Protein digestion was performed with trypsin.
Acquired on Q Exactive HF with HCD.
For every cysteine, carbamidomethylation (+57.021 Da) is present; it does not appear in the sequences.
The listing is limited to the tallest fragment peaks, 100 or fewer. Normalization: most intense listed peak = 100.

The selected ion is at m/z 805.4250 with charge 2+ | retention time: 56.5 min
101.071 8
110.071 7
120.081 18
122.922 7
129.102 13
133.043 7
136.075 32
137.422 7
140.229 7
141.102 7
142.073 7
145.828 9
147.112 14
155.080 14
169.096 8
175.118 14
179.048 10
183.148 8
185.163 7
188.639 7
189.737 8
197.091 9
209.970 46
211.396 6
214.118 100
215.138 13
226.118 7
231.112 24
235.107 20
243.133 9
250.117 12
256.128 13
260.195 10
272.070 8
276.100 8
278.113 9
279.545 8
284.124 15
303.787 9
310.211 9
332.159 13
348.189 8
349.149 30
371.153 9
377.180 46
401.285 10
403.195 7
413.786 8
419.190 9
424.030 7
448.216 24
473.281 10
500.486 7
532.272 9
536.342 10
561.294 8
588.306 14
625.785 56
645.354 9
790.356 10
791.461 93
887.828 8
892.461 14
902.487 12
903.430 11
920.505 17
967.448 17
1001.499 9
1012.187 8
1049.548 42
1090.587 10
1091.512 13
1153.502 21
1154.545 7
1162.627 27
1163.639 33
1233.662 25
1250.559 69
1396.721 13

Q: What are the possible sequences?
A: VNYALEEPGTYILK - 0.99

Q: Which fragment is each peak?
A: 214.118 [b2] | 791.461 [y7] | 377.180 [b3] | 1049.548 [y9] | 1163.639 [y10 13C] | 136.075 [imm(Y)] | 349.149 [int. NYA] | 1162.627 [y10] | 1233.662 [y11] | 448.216 [b4] | 920.505 [y8] | 284.124 [int. EPG] | 147.112 [y1] | 1396.721 [y12] | 256.128 [int. PGT] | 129.102 [y1-H2O] | 902.487 [y8-H2O] | 536.342 [y4] | 260.195 [y2] | 532.272 [int. PGTYI] | 645.354 [int. PGTYIL] | 197.091 [b2-NH3] | 419.190 [int. PGTY] | 561.294 [b5] | 348.189 [int. YAL]

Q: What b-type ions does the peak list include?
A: b2, b3, b4 and b5.

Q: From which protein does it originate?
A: Filamin-A-like (LOC116305872, A0A6P8IWE9, Actinia tenebrosa), residues 2893 to 2906.

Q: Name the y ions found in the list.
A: y1, y2, y4, y7, y8, y9, y10, y11 and y12.